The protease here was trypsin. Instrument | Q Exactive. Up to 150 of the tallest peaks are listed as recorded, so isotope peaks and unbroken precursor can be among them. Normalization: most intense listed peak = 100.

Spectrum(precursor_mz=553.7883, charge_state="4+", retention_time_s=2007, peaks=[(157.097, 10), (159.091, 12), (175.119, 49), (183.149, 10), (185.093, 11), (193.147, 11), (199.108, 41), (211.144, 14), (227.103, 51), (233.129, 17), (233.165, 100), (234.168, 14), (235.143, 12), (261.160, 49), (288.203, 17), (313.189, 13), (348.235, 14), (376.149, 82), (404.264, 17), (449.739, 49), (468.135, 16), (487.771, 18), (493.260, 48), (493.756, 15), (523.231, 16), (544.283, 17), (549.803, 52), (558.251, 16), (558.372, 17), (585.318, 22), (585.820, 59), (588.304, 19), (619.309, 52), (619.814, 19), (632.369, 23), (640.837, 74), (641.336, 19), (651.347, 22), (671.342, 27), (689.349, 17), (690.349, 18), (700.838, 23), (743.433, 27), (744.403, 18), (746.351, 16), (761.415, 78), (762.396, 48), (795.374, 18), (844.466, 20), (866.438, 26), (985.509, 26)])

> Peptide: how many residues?
It contains 19 residues.

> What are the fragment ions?
y_1 +R (175.119), y_3 +KT (404.264), y_5 +EV (632.369), y_6 +E (761.415), y_7++ +H (449.739), y_8 +S (985.509), y_8++ (493.260), y_9++ +L (549.803), y_10++ +A (585.318), y_13++ +PEQ (762.396), b_2 +LP (211.144), b_5 +YDV (588.304), b_6 +T (689.349), y_11-NH3++ (640.837), b_6-H2O (671.342), a_2 (183.149), internal TP (199.108), internal PE (227.103), internal QAL (313.189), internal PYD (376.149), y_11-NH3++ iso1 (641.336)

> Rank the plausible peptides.
LPYDVTPEQALSHEEVKTR
Chance of being right: 99%

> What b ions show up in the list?
b2, b5 and b6.

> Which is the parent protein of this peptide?
Ras GTPase-activating-like protein IQGAP1 (Iqgap1, Q9JKF1), residues 1112 to 1130.

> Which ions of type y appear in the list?
y1, y3, y5, y6, y7, y8, y9, y10 and y13.

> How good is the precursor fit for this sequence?
From the calculated m/z, 553.7866, an error of +3.1 ppm follows.